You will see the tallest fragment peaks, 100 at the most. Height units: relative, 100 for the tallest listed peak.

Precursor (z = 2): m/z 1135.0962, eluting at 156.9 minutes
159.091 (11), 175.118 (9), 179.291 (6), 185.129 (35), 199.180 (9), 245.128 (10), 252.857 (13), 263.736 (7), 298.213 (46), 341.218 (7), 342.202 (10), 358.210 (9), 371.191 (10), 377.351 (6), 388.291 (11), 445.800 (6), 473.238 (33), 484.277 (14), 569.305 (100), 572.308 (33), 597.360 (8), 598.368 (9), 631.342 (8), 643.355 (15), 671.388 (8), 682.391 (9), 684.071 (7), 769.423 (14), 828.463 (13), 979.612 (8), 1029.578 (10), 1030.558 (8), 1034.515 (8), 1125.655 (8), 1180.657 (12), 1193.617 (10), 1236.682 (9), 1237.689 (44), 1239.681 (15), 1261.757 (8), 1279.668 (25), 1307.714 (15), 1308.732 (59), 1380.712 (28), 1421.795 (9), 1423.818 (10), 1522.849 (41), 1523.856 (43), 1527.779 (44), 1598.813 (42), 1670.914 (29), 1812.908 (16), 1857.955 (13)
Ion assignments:
- y5, 569.305
- y13, 1527.779
- y14, 1598.813
- b5, 572.308
- int(PFLD), 473.238
- y12, 1380.712
- y11, 1279.668
- y16, 1812.908
- y7, 769.423
- y9, 1029.578
- int(PFL), 358.210
- y6, 682.391
- y1, 175.118
- b6, 671.388
- y11-H2O++, 631.342
Sequences that fit: {"VPFLDVAFTSYFLSLPPAER": "very high, 99%"}
PTMs: none
Formula: C110H161N23O29
Error: -2.3 ppm
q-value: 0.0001
Protein match: Asparagine synthetase [glutamine-hydrolyzing] (NEMVEDRAFT_v1g163815, A7RXD3)
Location: 415-434

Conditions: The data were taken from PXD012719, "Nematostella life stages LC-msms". Derived from Nematostella vectensis. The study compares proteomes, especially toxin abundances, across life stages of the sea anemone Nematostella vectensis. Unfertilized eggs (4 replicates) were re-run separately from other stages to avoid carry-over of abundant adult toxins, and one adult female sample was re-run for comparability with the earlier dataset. Protease for the digest: trypsin. Precursors were fragmented using HCD; instrument: Q Exactive.